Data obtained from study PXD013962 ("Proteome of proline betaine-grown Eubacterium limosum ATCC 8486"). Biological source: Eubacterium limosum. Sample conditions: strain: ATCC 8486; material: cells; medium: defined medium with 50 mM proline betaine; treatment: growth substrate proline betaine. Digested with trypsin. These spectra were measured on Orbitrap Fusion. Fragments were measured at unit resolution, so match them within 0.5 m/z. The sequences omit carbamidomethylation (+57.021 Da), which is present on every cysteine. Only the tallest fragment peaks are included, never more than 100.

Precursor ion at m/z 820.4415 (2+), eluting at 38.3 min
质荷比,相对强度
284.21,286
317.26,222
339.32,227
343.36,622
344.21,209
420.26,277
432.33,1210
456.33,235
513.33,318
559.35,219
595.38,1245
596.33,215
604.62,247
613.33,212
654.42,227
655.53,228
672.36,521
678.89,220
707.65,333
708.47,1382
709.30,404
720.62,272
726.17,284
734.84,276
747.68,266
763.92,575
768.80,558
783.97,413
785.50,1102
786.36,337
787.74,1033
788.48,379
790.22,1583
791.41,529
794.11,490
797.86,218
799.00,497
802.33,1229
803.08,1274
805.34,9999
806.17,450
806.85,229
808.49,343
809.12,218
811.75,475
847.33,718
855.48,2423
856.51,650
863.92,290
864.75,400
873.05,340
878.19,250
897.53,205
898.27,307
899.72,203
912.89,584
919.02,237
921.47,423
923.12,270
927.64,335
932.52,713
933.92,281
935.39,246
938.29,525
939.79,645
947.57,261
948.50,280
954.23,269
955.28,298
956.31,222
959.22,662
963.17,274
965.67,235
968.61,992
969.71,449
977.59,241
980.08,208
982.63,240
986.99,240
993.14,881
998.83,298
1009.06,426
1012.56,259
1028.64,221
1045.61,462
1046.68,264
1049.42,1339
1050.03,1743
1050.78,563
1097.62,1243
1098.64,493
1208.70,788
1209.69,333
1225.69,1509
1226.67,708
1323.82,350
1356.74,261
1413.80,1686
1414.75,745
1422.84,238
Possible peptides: {"LLGMQELFLYDVAK": 0.99}
Molecular formula: C77H122N16O21S | Intensity explained: 33% | Backbone bonds with an ion: 11 of 13 | Source protein: Alanine--tRNA ligase (alaS, A0AAC9QT51) | Position in protein: 315-328 | Taxon: Eubacterium limosum | Precursor neutral mass: 1638.868 Da
Peaks accounted for: {"317.26": "y3", "432.33": "y4", "595.38": "y5", "708.47": "y6", "855.48": "y7", "968.61": "y8", "1097.62": "y9", "1225.69": "y10", "1356.74": "y11", "1413.80": "y12", "284.21": "b3", "672.36": "b6", "785.50": "b7", "932.52": "b8", "1045.61": "b9", "1323.82": "b11", "1422.84": "b12", "654.42": "b6-H2O", "1028.64": "b9-NH3", "596.33": "y5 M+1", "709.30": "y6 M+1", "786.36": "b7 M+1", "856.51": "y7 M+1", "969.71": "y8 M+1", "1046.68": "b9 M+1", "1098.64": "y9 M+1", "1226.67": "y10 M+1", "1414.75": "y12 M+1"}